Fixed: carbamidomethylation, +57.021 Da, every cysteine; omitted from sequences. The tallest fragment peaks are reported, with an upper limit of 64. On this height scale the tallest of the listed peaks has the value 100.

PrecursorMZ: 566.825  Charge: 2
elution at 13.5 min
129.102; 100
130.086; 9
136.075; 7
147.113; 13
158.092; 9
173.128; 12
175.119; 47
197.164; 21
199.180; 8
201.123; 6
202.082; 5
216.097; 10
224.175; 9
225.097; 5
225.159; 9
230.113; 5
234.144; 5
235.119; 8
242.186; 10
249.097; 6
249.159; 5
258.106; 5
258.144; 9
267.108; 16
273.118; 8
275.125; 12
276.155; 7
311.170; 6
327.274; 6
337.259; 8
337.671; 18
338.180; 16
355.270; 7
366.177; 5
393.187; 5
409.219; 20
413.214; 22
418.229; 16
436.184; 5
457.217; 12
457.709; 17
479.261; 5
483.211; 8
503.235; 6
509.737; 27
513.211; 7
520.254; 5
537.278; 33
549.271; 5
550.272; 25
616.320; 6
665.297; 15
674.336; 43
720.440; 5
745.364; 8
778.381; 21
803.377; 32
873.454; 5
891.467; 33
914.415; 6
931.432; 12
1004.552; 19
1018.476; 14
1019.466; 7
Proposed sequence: KLIIDHHEK
Match confidence: very strong
Close rivals: none in contention
Elemental formula: C51H85N15O14
Calculated mass: 1131.6400 Da
Cleavages seen: 8 of 8
Measured neutral mass: 1131.635 Da
Peak identities: y1 147.113 | y2 276.155 | y3 413.214 | y4 550.272 | y5 665.297 | y6 778.381 | y7 891.467 | y8 1004.552 | b2 242.186 | b3 355.270 | b6 720.440 | y1-H2O 129.102 | y1-NH3 130.086 | y2-H2O 258.144 | y7-H2O 873.454 | b2-H2O 224.175 | b2-NH3 225.159 | b3-H2O 337.259 | a3 327.274 | int. IDH 366.177 | int. IIDH 479.261 | int. IDHH 503.235

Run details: The sample derives from Mus musculus. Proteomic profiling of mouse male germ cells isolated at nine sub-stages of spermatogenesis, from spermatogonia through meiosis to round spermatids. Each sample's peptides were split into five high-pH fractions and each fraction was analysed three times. Sample details: material: male germ cells; time: round spermatids; fraction: fraction 1. Protease for the digest: trypsin. These are HCD spectra acquired on Q Exactive HF.